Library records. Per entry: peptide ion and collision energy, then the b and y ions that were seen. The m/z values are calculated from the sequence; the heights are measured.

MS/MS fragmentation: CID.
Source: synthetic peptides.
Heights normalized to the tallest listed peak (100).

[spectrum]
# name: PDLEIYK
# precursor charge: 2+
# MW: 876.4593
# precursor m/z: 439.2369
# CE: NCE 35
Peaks
147.113=10% y1; 213.087=40% b2; 310.176=17% y2; 326.171=12% b3; 423.260=21% y3; 455.214=17% b4; 552.303=21% y4; 568.298=17% b5
665.387=100% y5; 731.361=12% b6; 780.414=78% y6

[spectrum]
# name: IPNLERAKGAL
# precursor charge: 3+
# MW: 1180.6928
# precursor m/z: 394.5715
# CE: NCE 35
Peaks
486.285=9% y9 2+; 525.806=2% b10 2+; 534.812=100% y10 2+

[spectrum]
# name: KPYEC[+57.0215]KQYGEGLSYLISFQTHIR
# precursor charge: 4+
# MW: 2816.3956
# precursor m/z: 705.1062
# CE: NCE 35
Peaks
213.135=3% y3 2+; 218.794=1% y5 3+; 226.155=4% b2; 259.634=2% b4 2+; 263.658=2% y4 2+; 267.817=1% y6 3+; 288.203=7% y2; 296.828=2% y7 3+
327.688=3% y5 2+; 334.522=1% y8 3+; 339.649=2% b5 2+; 366.508=1% b8 3+; 372.217=4% y9 3+; 385.515=2% b9 3+; 389.218=5% b3; 401.222=6% y6 2+
403.697=3% b6 2+; 425.262=18% y3; 426.572=7% y10 3+; 428.529=3% b10 3+; 444.738=20% y7 2+; 447.536=2% b11 3+; 455.582=5% y11 3+; 467.726=5% b7 2+
485.231=3% b12 3+; 493.277=5% y12 3+; 501.280=16% y8 2+; 512.284=3% y13 3+; 514.242=3% b13 3+; 518.261=8% b4; 526.310=45% y4; 549.258=12% b8 2+
555.298=7% y14 3+; 557.822=22% y9 2+; 568.596=8% b14 3+; 574.305=13% y15 3+; 577.769=8% b9 2+; 606.291=10% b15 3+; 628.660=5% y16 3+; 639.354=26% y10 2+
642.290=15% b10 2+; 643.985=11% b16 3+; 654.368=39% y5; 670.801=37% b11 2+; 672.996=35% b17 3+; 678.292=17% b5; 682.870=31% y11 2+; 714.044=4% y18 3+
722.019=9% b18 3+; 727.343=11% b12 2+; 739.412=28% y12 2+; 764.705=4% b19 3+; 767.922=31% y13 2+; 770.859=15% b13 2+; 798.388=8% b20 3+; 801.437=39% y6
806.387=18% b6; 810.402=11% y20 3+; 832.444=11% y14 2+; 844.074=32% b21 3+; 852.390=100% b14 2+; 860.954=18% y15 2+; 864.757=19% y21 3+; 881.769=11% b22 3+
888.469=77% y7; 897.107=43% y22 3+; 908.932=95% b15 2+; 934.445=14% b7; 942.486=35% y16 2+; 965.474=35% b16 2+; 1001.553=30% y8; 1006.515=9% y17 2+
1008.990=17% b17 2+; 1070.563=2% y18 2+; 1082.525=2% b18 2+; 1097.508=3% b8; 1114.637=5% y9; 1146.554=3% b19 2+; 1150.578=4% y19 2+; 1197.078=2% b20 2+
1277.700=2% y10; 1453.678=1% b12

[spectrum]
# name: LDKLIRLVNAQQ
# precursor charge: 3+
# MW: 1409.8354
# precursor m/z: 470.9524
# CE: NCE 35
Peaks
147.076=10% y1; 229.118=2% b2; 275.135=2% y2; 357.213=5% b3; 370.245=3% b6 2+; 414.738=5% y7 2+; 426.787=8% b7 2+; 460.215=9% y4
476.321=2% b8 2+; 533.343=5% b9 2+; 559.283=3% y5; 568.861=20% b10 2+; 583.381=2% b5; 591.870=1% y10 2+; 632.890=100% b11 2+; 739.482=1% b6

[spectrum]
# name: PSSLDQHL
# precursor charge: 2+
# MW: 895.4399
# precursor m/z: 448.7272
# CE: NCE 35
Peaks
132.102=5% y1; 185.092=27% b2; 269.161=13% y2; 272.124=7% b3; 356.685=5% y6 2+; 383.180=83% b7 2+; 385.208=15% b4; 397.219=53% y3
400.201=15% y7 2+; 500.235=100% b5; 512.246=33% y4; 625.330=17% y5; 628.294=12% b6; 712.362=77% y6; 765.353=12% b7; 799.394=47% y7

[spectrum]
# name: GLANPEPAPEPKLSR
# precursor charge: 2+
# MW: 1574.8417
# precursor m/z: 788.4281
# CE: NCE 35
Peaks
242.150=1% b3; 262.151=2% y2; 356.193=4% b4; 375.235=2% y3; 413.743=4% y7 2+; 453.246=1% b5; 497.788=18% y9 2+; 562.309=2% y10 2+
582.288=15% b6; 600.383=23% y5; 601.314=5% b12 2+; 610.835=46% y11 2+; 667.857=21% y12 2+; 679.341=1% b7; 703.375=15% y13 2+; 729.425=1% y6
750.378=6% b8; 759.917=2% y14 2+; 826.478=27% y7; 897.515=5% y8; 976.473=9% b10; 994.568=100% y9; 1123.611=6% y10; 1201.621=1% b12
1220.663=41% y11; 1314.705=2% b13; 1334.706=1% y12; 1401.737=2% b14

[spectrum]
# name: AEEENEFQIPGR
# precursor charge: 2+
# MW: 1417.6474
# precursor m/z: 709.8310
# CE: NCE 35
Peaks
329.193=90% y3; 330.130=10% b3; 442.277=28% y4; 459.172=2% b4; 570.336=11% y5; 573.215=2% b5; 609.791=6% y10 2+; 702.258=3% b6
717.404=14% y6; 846.447=4% y7; 849.326=6% b7; 960.490=13% y8; 977.385=18% b8; 1089.532=5% y9; 1090.469=100% b9; 1187.521=2% b10
1218.575=2% y10

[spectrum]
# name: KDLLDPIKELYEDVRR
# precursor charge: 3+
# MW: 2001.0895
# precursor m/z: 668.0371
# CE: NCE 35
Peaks
215.648=3% y3 2+; 244.129=2% b2; 273.161=1% y4 2+; 337.683=1% y5 2+; 341.692=2% b6 2+; 357.213=3% b3; 430.288=5% y3; 470.297=3% b4
475.756=7% y7 2+; 526.803=7% b9 2+; 540.278=4% y8 2+; 545.315=5% y4; 583.345=1% b10 2+; 585.324=12% b5; 604.325=7% y9 2+; 674.358=2% y5
682.377=2% b6; 709.394=100% y11 2+; 729.398=6% b12 2+; 766.907=35% y12 2+; 786.911=3% b13 2+; 795.461=4% b7; 823.449=31% y13 2+; 836.446=2% b14 2+
837.421=4% y6; 879.991=51% y14 2+; 914.496=9% b15 2+; 923.556=3% b8; 937.505=75% y15 2+; 950.505=2% y7; 1052.599=2% b9

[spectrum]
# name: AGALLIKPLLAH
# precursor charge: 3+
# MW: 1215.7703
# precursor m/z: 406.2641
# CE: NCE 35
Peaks
129.066=10% b2; 200.103=4% b3; 227.114=4% y2; 275.671=13% y5 2+; 313.187=7% b4; 334.229=8% b7 2+; 340.198=8% y3; 382.755=5% b8 2+
396.261=12% y7 2+; 426.271=9% b5; 453.282=41% y4; 495.839=3% b10 2+; 509.345=36% y9 2+; 531.358=2% b11 2+; 539.355=16% b6; 544.863=73% y10 2+
550.335=26% y5; 573.374=100% y11 2+; 667.450=1% b7; 678.430=2% y6

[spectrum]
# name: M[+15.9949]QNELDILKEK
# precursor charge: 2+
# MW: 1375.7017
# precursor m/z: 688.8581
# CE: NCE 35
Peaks
276.101=47% b2; 390.144=11% b3; 404.250=37% y3; 517.334=47% y4; 519.187=37% b4; 551.284=11% b9 2+; 615.805=21% b10 2+; 630.419=100% y5
632.271=16% b5; 745.445=58% y6; 747.298=58% b6; 858.529=68% y7; 860.382=21% b7; 973.466=26% b8; 987.572=42% y8; 1101.561=100% b9
1230.604=26% b10

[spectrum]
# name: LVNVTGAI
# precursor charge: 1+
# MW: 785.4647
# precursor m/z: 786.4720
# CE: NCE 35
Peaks
327.203=7% b3; 361.208=2% y4; 426.271=15% b4; 460.277=4% y5; 527.319=17% b5; 574.320=12% y6; 584.340=15% b6; 655.377=100% b7
673.388=6% y7

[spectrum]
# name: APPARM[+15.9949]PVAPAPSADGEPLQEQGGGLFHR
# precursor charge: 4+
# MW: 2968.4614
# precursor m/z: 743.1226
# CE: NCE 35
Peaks
369.192=4% b7 2+; 418.726=12% b8 2+; 454.245=22% b9 2+; 502.771=4% b10 2+; 538.289=23% b11 2+; 630.332=1% b13 2+; 632.306=16% y18 3+; 640.324=3% b6
655.985=2% y19 3+; 665.850=2% b14 2+; 669.849=4% y12 2+; 688.336=63% y20 3+; 712.015=17% y21 3+; 723.364=2% b15 2+; 762.881=5% y14 2+; 816.396=2% b17 2+
820.395=5% y15 2+; 836.445=5% b8; 855.913=4% y16 2+; 878.435=1% y25 3+; 899.429=3% y17 2+; 902.114=1% y26 3+; 907.482=22% b9; 934.464=100% y27 3+
947.956=49% y18 2+; 983.474=4% y19 2+; 1032.001=49% y20 2+; 1067.519=19% y21 2+; 1075.572=8% b11

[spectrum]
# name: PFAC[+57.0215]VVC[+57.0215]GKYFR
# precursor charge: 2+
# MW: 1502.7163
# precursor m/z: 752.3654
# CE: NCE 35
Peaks
245.128=11% b2; 316.166=19% b3; 322.187=6% y2; 415.703=2% y6 2+; 476.196=18% b4; 485.251=27% y3; 514.771=3% y8 2+; 575.265=27% b5
594.786=13% y9 2+; 613.346=8% y4; 630.305=69% y10 2+; 670.367=40% y5; 674.333=18% b6; 703.839=42% y11 2+; 830.398=81% y6; 834.364=6% b7
891.385=3% b8; 929.466=100% y7; 1019.480=13% b9; 1028.535=40% y8; 1182.543=5% b10; 1188.565=34% y9; 1259.602=34% y10; 1329.612=8% b11
1406.671=3% y11